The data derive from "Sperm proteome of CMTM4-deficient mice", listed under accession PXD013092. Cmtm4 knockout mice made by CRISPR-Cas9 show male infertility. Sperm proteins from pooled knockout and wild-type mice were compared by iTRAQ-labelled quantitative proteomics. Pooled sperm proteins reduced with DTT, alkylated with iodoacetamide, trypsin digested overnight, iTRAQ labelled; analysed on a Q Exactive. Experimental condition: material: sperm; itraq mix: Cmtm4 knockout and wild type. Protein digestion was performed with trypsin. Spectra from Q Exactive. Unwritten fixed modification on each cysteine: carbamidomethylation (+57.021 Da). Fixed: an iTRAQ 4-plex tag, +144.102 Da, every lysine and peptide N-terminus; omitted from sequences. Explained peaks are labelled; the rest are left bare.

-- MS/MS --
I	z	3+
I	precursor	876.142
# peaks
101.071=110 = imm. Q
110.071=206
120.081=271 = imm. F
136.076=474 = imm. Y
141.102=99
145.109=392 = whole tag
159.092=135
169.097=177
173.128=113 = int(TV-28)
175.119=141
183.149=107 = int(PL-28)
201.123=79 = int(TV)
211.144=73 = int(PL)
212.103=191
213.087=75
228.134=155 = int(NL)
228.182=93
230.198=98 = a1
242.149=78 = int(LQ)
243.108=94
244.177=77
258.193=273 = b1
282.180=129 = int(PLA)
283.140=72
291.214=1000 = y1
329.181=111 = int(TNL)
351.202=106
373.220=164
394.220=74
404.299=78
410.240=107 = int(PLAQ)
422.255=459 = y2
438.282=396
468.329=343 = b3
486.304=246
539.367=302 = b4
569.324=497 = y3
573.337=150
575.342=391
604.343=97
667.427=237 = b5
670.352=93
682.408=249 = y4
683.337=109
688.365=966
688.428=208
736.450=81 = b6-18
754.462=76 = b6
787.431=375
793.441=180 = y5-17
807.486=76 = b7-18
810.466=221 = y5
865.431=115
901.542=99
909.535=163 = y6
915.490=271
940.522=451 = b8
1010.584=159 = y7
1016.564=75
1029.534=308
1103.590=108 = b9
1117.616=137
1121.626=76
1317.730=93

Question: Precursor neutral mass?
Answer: 2625.404 Da, the result of (m/z minus 1.00728) times 3.

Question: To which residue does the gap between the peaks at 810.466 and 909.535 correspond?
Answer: They sit 99.069 apart, and that matches valine (V) (residue mass 99.068).

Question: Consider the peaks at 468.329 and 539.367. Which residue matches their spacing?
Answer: Between the peaks lies a gap of 71.038, matching alanine (A), for which the residue mass is 71.037.

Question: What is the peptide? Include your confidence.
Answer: LPLAQSADYGTNLQTVQLFMK [99%]

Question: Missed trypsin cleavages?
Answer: None were missed.

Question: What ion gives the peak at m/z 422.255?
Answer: Peak m/z 422.255 -> y2: the last 2 residues (MK), charge 1+.